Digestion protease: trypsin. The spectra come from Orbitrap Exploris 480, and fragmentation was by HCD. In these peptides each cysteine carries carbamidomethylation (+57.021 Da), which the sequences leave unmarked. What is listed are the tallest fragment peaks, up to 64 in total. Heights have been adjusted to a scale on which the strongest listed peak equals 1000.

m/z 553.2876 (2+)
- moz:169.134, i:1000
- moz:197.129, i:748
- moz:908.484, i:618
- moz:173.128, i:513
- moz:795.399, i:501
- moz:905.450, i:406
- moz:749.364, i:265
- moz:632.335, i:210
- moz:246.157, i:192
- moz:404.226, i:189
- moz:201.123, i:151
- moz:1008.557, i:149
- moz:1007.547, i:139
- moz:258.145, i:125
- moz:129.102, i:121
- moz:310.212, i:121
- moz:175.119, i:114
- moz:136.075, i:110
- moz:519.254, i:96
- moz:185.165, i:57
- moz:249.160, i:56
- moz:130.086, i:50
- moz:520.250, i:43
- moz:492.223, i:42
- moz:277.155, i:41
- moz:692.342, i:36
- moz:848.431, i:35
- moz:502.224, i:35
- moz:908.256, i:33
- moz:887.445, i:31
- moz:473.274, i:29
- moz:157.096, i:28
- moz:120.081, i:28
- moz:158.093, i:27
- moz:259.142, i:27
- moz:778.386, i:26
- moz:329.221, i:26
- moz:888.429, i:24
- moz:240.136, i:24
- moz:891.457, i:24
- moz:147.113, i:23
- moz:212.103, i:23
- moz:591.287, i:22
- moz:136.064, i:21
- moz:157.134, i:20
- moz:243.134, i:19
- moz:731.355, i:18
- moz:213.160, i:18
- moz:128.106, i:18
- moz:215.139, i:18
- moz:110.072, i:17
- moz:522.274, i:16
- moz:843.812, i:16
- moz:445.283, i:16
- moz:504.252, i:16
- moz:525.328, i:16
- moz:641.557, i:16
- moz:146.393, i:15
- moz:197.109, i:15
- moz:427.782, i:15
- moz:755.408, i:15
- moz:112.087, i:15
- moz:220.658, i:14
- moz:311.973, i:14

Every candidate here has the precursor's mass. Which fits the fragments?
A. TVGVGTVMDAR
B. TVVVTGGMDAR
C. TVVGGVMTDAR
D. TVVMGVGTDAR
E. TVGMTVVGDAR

Best fit: A
Matched b and y fragment ions: 10 for A, 5 for B, 6 for C, 5 for D and 7 for E.

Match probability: 0.99
Labelled peaks: Imm-R-NH3 = 112.087 | y1-NH3 = 158.093 | a2 = 173.128 | y1 = 175.119 | b2 = 201.123 | b3-H2O = 240.136 | y2 = 246.157 | b3 = 258.145 | y4 = 492.223 | y5 = 591.287 | y6 = 692.342 | y7-H2O = 731.355 | y7 = 749.364 | y8 = 848.431 | y9-H2O = 887.445 | y9-NH3 = 888.429 | y9 = 905.450